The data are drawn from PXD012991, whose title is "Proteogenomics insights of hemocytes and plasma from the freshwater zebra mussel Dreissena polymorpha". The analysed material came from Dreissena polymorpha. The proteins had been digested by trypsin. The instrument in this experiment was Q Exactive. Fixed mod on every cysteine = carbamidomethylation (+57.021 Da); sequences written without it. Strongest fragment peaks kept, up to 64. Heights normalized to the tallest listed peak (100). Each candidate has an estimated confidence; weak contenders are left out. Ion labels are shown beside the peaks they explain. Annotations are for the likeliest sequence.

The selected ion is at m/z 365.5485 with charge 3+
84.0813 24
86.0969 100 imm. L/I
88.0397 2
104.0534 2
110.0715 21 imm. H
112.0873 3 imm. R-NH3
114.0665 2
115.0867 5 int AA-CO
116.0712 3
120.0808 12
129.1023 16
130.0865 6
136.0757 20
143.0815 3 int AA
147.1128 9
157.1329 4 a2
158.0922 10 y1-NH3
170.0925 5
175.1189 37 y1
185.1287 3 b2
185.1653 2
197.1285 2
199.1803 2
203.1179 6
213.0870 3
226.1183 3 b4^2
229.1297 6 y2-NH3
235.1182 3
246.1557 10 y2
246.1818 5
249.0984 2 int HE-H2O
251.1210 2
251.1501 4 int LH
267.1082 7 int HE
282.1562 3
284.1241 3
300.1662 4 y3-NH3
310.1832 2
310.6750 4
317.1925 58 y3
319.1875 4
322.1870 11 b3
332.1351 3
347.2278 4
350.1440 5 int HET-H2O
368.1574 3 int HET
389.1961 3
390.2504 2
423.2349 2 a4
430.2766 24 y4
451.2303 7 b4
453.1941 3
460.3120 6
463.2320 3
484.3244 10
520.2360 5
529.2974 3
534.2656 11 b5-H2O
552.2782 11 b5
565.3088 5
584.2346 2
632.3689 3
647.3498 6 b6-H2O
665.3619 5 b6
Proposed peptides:
* ALHETLIAAR | secure, 99%
Chemical formula: C48H83N15O14
Calculated mass: 1093.6244 Da
Precursor error: -0.7 ppm
Matched intensity: 65%
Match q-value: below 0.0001
From protein: Eukaryotic translation initiation factor 3 subunit M (DPMN_000778, A0A9D4MK79)
Protein positions: 169-178
Residues whose order the peaks leave open: A1-L2